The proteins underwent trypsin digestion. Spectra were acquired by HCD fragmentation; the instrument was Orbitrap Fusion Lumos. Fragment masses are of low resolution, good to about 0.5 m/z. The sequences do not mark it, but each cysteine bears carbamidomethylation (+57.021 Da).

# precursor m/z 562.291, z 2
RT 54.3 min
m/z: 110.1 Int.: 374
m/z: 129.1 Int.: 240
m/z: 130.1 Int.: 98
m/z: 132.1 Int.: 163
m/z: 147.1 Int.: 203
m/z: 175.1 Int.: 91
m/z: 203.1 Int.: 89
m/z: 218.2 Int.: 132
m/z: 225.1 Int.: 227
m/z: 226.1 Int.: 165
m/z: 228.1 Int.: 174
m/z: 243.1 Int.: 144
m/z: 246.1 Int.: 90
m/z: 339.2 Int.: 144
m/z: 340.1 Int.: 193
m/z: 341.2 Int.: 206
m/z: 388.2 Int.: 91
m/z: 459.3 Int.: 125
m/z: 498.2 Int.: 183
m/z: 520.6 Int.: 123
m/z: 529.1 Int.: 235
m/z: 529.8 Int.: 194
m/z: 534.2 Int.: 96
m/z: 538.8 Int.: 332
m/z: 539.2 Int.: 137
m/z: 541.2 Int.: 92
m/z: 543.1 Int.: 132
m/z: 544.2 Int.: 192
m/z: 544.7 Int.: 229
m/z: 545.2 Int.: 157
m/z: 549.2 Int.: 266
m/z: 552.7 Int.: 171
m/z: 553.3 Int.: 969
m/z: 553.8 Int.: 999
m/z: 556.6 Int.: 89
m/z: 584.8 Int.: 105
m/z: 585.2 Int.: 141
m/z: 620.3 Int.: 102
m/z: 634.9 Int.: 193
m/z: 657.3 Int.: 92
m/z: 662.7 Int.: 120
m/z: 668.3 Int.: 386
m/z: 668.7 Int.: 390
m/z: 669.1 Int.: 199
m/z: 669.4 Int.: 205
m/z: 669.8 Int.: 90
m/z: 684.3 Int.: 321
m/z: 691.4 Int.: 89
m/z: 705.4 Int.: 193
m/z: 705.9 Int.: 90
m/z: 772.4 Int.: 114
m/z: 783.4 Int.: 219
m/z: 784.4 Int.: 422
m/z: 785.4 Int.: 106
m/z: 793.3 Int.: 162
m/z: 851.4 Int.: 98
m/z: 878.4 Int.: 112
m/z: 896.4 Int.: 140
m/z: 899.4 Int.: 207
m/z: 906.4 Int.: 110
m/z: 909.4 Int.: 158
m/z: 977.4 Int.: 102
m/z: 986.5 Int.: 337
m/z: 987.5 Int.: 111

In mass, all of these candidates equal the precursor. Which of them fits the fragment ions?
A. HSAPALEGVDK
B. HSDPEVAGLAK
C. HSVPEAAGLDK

Answer: B
How many b and y ions match? 6 for A, 12 for B and 5 for C.

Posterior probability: 0.99
Marked peaks: y(1) 147.1 | y(2) 218.2 | y(4) 388.2 | y(5) 459.3 | y(8) 784.4 | y(9) 899.4 | y(10) 986.5 | b(2) 225.1 | b(3) 340.1 | b(8) 793.3 | b(9) 906.4 | b(10) 977.4 | y(1)-H2O 129.1 | parent-H2O++ 553.3 | y(8) isotope 785.4 | y(10) isotope 987.5